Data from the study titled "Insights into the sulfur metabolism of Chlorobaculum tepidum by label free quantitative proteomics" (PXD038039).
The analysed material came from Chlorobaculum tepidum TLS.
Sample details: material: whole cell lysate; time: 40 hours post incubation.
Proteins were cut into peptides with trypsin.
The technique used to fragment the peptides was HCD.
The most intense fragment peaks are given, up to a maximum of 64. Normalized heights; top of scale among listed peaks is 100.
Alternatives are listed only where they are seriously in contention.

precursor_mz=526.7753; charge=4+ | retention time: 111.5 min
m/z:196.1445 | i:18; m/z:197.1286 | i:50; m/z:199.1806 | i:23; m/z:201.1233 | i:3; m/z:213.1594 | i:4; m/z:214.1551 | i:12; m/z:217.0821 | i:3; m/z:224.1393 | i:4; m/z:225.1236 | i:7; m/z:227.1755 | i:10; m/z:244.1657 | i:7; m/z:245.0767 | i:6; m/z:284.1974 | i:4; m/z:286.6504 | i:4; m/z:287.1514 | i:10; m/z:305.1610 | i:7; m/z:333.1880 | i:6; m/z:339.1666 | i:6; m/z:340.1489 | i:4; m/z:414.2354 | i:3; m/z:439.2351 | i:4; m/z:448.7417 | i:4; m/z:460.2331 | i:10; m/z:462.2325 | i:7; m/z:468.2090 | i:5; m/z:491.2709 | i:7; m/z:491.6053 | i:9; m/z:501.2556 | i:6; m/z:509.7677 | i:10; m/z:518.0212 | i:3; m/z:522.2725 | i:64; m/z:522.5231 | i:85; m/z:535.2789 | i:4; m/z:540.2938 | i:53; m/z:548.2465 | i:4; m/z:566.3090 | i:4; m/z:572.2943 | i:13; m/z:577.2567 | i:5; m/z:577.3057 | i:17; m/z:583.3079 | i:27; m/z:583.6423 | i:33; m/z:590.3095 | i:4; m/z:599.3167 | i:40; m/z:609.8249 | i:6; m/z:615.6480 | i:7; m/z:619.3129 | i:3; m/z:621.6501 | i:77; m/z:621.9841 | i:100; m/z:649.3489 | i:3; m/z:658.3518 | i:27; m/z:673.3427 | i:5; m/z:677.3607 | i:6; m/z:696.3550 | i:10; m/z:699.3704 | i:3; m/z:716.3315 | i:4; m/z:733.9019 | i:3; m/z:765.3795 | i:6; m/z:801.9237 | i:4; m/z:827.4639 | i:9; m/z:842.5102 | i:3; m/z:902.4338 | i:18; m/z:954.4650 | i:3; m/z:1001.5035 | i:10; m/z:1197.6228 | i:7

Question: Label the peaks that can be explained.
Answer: y3 at 333.1880, y4 at 462.2325, y5 at 577.2567, y8++ at 460.2331, y9++ at 509.7677, y10++ at 566.3090, y11++ at 609.8249, y12++ at 658.3518, y12+++ at 439.2351, y13+++ at 491.2709, y14+++ at 540.2938, y15+++ at 583.3079, y16+++ at 621.6501, y6-NH3 at 716.3315, y8-NH3 at 902.4338, y9-NH3 at 1001.5035, y9-NH3++ at 501.2556, y12-H2O++ at 649.3489, b2-H2O at 224.1393, b2-NH3 at 225.1236, b3-H2O at 339.1666, b3-NH3 at 340.1489, b4-H2O at 468.2090, b12-H2O++ at 677.3607, a2 at 214.1551, prec-H2O++++ at 522.2725, prec-NH3++++ at 522.5231, int. SL at 201.1233, int. LV at 213.1594, int. DE-CO at 217.0821, int. DE at 245.0767, int. DEFR at 548.2465, y13+++ isotope at 491.6053, y15+++ isotope at 583.6423, y16+++ isotope at 621.9841

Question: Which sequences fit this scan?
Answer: QIDEFRPSLVSVRDEASR
How sure: 0.99

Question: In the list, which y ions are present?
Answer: y3, y4, y5, y8, y9, y10, y11, y12, y13, y14, y15 and y16.

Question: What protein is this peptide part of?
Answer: 1-deoxy-D-xylulose 5-phosphate reductoisomerase (dxr, Q8KG43), residues 45 to 62.

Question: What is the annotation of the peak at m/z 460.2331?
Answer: m/z 460.2331 is assigned as y8++, that is, the last 8 residues (SVRDEASR), charge 2+.